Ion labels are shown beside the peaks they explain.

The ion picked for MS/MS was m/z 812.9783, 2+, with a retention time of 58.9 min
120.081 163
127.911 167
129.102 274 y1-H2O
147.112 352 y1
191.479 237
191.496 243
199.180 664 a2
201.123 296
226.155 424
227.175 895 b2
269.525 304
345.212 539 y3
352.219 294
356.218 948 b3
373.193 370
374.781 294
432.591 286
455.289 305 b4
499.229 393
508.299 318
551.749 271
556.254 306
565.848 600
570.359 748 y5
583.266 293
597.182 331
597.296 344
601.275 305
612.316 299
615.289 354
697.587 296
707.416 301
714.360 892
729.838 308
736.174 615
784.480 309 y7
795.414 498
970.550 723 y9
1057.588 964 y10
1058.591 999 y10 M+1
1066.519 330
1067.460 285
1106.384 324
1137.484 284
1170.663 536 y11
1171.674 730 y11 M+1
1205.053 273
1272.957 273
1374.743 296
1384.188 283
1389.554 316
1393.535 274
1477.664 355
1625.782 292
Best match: LLEVLSGETLPKPTK (confidence 99%)
Formula: C74H129N17O23; Theoretical neutral mass: 1623.9447 Da; Mass error: -1.6 ppm; Intensity explained: 40%; Bonds covered: 9 of 14; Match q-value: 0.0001; Source protein: Spectrin beta chain (Sptbn2, Q68FG2); Position in protein: 94-108

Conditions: Organism: Mus musculus. Conditions of this sample: strain: CD-1 IGS. Digestion enzyme: trypsin. Mass spectrometer: Orbitrap Fusion.